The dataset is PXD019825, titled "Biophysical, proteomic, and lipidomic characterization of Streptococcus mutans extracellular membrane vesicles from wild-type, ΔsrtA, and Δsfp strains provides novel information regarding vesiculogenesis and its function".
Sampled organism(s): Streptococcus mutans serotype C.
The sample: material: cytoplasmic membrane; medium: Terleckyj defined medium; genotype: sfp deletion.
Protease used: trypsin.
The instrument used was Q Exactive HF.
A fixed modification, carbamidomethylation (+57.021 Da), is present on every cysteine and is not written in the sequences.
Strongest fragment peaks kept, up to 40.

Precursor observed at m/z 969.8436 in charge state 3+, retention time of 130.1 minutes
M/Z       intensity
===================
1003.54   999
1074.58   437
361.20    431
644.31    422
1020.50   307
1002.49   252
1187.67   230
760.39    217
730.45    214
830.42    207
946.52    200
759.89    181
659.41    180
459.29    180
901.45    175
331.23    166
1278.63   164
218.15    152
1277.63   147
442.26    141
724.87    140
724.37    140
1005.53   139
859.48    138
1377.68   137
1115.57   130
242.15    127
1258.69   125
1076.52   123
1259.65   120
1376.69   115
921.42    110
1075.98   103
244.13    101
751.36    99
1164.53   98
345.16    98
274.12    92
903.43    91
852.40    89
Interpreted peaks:
218.15: y(2) +AK
331.23: y(3) +L
459.29: y(4) +Q
659.41: y(6) +SL
730.45: y(7) +A
859.48: y(8) +E
946.52: y(9) +S
1003.54: y(10) +G
1074.58: y(11) +A
1187.67: y(12) +L
1258.69: y(13) +A
921.42: b(8)
1277.63: b(11) +DKI
1376.69: b(12) +V
724.37: b(13) 2+ +A
759.89: b(14) 2+ +A
442.26: y(4)-NH3
903.43: b(8)-H2O
242.15: LQ internal
244.13: DK internal
274.12: AAM internal
345.16: AAMA internal
724.87: b(13) 2+ isotope
760.39: b(14) 2+ isotope
1278.63: b(11) isotope
Proposed peptide: ATYTQEQVDKIVAAMALAGSEASLQLAK
Chance of being right: 0.99
Molecular formula: C126H211N33O43S; Monoisotopic mass: 2906.5059 Da; Share of listed intensity explained: 63%; Neutral mass: 2906.509 Da; Cleavage: one end was not made by the enzyme; Residues the ladder does not order: A1-V8, D9-I11, S23-L24, A27-K28